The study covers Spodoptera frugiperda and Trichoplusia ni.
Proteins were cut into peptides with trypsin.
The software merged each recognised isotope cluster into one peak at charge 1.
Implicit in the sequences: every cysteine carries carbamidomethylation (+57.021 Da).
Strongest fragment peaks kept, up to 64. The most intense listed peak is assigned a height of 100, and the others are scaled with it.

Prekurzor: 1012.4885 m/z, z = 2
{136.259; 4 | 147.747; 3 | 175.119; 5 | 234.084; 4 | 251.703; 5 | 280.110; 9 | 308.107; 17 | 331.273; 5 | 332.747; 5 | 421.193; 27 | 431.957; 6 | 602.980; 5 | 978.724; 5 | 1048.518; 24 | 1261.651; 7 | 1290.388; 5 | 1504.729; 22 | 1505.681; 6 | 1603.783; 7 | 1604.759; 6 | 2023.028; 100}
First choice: CFIVGADNVGSTQMQQIR [probable, 90%]
Modified residues: only the fixed ones | Chemical formula: C84H138N26O28S2 | Theoretical neutral mass: 2022.9615 Da | Precursor mass error: +0.5 ppm | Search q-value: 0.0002 | Neutral mass: 2022.962 Da | Residues whose order the peaks leave open: C1-F2, G5-D7, N8-V9, G10-I17
Explained peaks: 421.193 b3; 1048.518 y9; 1504.729 y14; 308.107 b2; 280.110 a2; 1261.651 y11; 1603.783 y15; 175.119 y1